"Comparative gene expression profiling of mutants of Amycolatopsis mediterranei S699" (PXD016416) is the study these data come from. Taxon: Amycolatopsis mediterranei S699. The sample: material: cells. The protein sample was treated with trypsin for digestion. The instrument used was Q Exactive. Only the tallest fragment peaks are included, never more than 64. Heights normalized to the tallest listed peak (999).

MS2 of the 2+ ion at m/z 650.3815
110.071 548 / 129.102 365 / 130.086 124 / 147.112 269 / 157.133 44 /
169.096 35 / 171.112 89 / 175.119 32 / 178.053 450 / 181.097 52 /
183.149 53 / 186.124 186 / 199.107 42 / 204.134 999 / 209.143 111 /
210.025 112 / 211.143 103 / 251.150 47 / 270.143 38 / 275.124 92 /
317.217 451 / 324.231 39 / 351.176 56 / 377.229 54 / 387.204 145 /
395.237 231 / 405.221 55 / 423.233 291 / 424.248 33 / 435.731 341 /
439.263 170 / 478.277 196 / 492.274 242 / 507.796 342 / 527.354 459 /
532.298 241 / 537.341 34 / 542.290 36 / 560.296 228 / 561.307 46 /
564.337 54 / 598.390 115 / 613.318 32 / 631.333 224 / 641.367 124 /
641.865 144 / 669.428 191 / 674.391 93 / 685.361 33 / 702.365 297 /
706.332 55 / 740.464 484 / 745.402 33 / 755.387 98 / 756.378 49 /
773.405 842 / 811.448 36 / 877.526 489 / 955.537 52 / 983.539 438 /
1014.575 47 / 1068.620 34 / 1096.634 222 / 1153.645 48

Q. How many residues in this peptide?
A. It contains 13 residues.

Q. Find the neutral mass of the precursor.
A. 1298.748 Da, where the mass equals 2 times (m/z − 1.00728).

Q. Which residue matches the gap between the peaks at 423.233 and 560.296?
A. Peak-to-peak difference 137.063; matches histidine (H), residue mass 137.059.

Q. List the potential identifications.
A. {"ATLHHAAAPLIGK": "99%"}

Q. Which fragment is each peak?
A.
110.071 → Imm-H
129.102 → y1-H2O
130.086 → y1-NH3
147.112 → y1
169.096 → AP internal
171.112 → IG internal
183.149 → PL-CO internal
186.124 → y2-H2O
204.134 → y2
211.143 → PL internal
251.150 → LH internal
275.124 → HH internal
317.217 → y3
351.176 → HAAA internal
387.204 → b8²⁺
395.237 → a4
405.221 → b4-H2O
423.233 → b4
435.731 → b9²⁺
439.263 → y9²⁺
492.274 → b10²⁺
507.796 → y10²⁺
527.354 → y5
532.298 → a5
560.296 → b5
564.337 → y11²⁺
598.390 → y6
613.318 → b6-H2O
631.333 → b6
641.367 → precursor-H2O²⁺
641.865 → precursor-NH3²⁺
669.428 → y7
702.365 → b7
740.464 → y8
755.387 → b8-H2O
773.405 → b8
877.526 → y9
983.539 → b10
1014.575 → y10
1096.634 → b11
1153.645 → b12

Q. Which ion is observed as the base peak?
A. m/z 204.134 is labelled y2, which refers to the last 2 residues (GK), charge 1+.

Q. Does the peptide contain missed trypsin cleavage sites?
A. None.

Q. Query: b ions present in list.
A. b4, b5, b6, b7, b8, b9, b10, b11 and b12.